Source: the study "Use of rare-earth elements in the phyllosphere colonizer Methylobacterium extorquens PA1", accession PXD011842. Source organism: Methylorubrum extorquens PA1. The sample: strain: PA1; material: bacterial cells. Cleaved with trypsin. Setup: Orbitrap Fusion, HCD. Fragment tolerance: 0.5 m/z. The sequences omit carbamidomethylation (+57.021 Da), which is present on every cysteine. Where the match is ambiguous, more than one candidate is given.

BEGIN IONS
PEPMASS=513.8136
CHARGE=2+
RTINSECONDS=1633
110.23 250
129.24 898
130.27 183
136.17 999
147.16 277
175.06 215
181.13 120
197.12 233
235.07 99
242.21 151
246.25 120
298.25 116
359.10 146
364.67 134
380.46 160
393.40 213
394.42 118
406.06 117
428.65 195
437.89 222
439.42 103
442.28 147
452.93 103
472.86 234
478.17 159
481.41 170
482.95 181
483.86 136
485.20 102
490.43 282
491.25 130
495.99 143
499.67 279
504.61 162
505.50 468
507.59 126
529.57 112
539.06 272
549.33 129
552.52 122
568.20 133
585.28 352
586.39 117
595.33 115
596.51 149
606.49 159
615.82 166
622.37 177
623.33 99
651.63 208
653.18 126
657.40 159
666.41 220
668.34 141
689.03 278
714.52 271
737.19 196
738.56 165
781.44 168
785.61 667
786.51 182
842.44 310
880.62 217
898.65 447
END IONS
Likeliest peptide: KLAEPELVK
Confidence in the match: near certain, 99%
PTMs: none
Elemental formula: C47H83N11O14
Calculated mass: 1025.6121 Da
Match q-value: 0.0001
Taxon: Methylorubrum extorquens
Observed mass: 1025.613 Da
Order not fixed by the main ion series: P5-L7
Fragment ions: 129.24: y1-H2O | 147.16: y1 | 242.21: b2 | 246.25: y2 | 393.40: y7^2 | 442.28: b4 | 585.28: y5 | 586.39: y5 M+1 | 714.52: y6 | 785.61: y7 | 786.51: y7 M+1 | 880.62: b8 | 898.65: y8